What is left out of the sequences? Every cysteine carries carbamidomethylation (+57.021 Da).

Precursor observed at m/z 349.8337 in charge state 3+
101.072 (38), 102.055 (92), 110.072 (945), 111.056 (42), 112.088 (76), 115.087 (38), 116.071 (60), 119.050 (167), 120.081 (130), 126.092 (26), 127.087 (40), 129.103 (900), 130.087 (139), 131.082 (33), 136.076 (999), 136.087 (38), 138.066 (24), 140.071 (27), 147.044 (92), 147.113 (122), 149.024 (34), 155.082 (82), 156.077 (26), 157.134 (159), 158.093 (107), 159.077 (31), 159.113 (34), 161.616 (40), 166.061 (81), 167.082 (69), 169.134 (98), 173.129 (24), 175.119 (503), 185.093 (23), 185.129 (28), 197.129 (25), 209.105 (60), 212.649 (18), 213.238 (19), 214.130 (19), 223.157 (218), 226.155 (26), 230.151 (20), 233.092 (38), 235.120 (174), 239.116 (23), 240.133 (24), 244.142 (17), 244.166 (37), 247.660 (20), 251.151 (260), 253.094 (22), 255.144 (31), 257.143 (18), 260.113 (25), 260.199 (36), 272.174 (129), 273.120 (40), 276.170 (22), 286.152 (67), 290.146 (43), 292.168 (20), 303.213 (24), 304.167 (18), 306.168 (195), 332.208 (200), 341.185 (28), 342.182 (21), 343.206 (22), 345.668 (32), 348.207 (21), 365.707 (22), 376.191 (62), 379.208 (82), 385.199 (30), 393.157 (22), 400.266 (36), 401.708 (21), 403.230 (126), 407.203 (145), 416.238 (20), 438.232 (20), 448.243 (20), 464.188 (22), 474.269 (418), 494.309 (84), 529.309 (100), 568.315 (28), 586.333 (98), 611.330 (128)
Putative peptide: YDGTHAIDR
Confidence: very high, 99%
PTMs: none | Elemental formula: C44H66N14O16 | Bond coverage: 6 of 8 | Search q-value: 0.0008 | Protein match: Phosphoribosylglycinamide formyltransferase (ad-9, Q7SD96) | Protein's organism: Neurospora crassa | Order not shown by the fragments: Y1-D2, G3-T4
Fragment assignments: 110.072 -> imm H; 112.088 -> imm R-NH3; 131.082 -> int. GT-CO; 136.076 -> imm Y; 157.134 -> int. AI-CO; 158.093 -> y1-NH3; 159.077 -> int. GT; 175.119 -> y1; 185.129 -> int. AI; 209.105 -> int. HA; 239.116 -> int. TH; 273.120 -> y2-NH3; 290.146 -> y2; 306.168 -> y5²⁺; 376.191 -> y7-H2O²⁺; 385.199 -> y7²⁺; 403.230 -> y3; 474.269 -> y4; 611.330 -> y5

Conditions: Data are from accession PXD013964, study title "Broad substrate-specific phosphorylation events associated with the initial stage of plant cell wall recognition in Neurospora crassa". Source species: Neurospora crassa. The sample: strain: FGSC 2489; genotype: wild type; medium: Vogel's salts, pre-grown on 2% sucrose; treatment: D-xylose; dose: 2 mM; time: 2 minute. Enzyme: trypsin. Recorded on Q Exactive.